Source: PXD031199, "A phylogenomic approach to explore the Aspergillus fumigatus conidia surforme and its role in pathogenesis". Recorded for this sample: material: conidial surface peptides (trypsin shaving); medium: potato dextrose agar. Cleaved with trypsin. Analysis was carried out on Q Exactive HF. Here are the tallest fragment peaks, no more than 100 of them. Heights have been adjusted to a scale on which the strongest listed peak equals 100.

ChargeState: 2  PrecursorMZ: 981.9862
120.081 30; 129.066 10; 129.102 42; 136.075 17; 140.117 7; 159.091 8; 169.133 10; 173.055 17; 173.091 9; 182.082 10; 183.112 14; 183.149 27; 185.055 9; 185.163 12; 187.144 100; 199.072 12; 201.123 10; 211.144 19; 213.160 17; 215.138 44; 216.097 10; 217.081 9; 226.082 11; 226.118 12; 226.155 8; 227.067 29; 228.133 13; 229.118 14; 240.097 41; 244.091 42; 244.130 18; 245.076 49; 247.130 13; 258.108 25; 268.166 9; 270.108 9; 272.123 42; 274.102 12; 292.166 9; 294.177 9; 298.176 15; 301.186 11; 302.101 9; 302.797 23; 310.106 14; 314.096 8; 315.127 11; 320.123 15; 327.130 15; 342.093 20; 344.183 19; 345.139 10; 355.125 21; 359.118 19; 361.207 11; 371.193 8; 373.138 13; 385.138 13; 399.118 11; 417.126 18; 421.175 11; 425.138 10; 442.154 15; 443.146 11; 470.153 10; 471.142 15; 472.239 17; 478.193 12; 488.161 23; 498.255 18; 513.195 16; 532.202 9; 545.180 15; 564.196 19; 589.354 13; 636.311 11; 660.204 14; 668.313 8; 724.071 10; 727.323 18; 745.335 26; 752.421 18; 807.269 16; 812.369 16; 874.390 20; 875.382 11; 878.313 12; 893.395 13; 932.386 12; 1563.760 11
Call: DGVQPLSAEAGADYKTLDL
Confidence in the match: 0.90
Formula: C85H135N21O32 | Theoretical neutral mass: 1961.9582 Da | Error: -0.2 ppm | Share of listed intensity explained: 12% | Cleavages seen: 7 of 18 | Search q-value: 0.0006
Identified fragments: y2 +DL = 247.13, y5 +KTL = 589.35, y6 +Y = 752.42, y9++ +GAD = 498.26, y15 = 1563.76, b2 +DG = 173.06, b3 +V = 272.12, y2-H2O = 229.12, y13-H2O++ = 668.31, a3 = 244.13, imm(Y) = 136.08